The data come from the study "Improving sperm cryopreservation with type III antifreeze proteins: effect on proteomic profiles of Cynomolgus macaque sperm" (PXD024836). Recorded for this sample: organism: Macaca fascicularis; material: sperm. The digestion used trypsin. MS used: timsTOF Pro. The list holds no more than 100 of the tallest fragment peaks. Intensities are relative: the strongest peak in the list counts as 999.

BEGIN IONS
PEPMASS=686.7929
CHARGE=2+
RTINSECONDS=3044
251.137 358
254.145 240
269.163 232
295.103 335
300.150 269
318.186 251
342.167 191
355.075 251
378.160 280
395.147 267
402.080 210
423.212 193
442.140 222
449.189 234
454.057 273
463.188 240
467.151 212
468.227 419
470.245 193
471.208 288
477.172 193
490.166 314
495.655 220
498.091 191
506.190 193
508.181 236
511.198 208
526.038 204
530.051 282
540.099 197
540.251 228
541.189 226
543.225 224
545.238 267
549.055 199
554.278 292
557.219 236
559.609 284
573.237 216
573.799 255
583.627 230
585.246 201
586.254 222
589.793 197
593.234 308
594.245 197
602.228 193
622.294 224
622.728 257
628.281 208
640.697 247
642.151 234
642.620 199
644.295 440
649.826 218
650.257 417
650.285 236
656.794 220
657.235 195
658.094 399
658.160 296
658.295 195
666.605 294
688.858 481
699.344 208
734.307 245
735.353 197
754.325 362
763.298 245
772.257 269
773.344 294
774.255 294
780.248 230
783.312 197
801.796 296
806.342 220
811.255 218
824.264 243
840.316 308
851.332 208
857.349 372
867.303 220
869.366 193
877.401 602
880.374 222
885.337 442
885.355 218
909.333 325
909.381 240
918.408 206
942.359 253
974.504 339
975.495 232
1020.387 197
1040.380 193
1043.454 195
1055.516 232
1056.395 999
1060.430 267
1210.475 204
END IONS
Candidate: M[Oxidation]FGSSMDLGNLGQ, probability 0.75 / MFGSSM[Oxidation]DLGNLGQ, probability 0.15
Observed mass: 1371.571 Da
What each peak is under the best match: b2 = 295.103; y3-NH3 = 300.150; y5-NH3 = 471.208; b5-H2O = 508.181; b6-CH4SO = 593.234; b6 = 657.235; y7-NH3 = 699.344; b7 = 772.257; a8 = 857.349; b8 = 885.355; b9 = 942.359; b10 = 1056.395